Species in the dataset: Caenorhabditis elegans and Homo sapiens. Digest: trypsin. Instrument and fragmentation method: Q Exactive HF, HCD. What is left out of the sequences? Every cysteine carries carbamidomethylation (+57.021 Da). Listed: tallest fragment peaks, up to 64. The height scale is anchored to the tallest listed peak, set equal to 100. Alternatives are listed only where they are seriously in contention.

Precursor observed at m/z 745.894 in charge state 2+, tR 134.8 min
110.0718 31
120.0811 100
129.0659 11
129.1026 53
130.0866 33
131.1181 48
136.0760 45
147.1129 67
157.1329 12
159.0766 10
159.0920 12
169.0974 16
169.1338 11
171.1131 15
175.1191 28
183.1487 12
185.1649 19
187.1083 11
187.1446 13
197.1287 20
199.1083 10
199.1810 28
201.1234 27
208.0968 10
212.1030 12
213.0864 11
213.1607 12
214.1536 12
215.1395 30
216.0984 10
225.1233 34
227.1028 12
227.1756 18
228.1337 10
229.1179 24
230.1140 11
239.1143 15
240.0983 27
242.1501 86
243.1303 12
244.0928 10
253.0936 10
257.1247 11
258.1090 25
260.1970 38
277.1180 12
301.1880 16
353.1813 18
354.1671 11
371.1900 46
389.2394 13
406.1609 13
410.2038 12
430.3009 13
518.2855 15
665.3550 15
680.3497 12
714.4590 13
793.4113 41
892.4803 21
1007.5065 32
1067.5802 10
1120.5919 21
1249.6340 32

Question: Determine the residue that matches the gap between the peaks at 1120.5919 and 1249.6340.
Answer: The spacing comes out at 129.0421. That corresponds to glutamate (E), residue mass 129.0426.

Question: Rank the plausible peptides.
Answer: IQEIDVGAFEELK 99%

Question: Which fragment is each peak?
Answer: 120.0811 -> immonium F, 242.1501 -> b2, 147.1129 -> y1, 129.1026 -> y1-H2O, 371.1900 -> b3, 793.4113 -> y7, 260.1970 -> y2, 225.1233 -> b2-NH3, 130.0866 -> y1-NH3, 1007.5065 -> y9, 1249.6340 -> y11, 201.1234 -> int. ID-CO, 240.0983 -> int. QE-H2O, 258.1090 -> int. QE, 229.1179 -> int. ID, 892.4803 -> y8, 1120.5919 -> y10, 353.1813 -> b3-H2O, 665.3550 -> y5, 518.2855 -> y4, 389.2394 -> y3, 406.1609 -> int. FEE, 277.1180 -> int. FE, 214.1536 -> a2, 129.0659 -> int. GA, 230.1140 -> int. QE-CO, 354.1671 -> b3-NH3, 228.1337 -> int. VGA

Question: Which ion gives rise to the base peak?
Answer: m/z 120.0811 represents immonium F, namely the immonium ion of phenylalanine.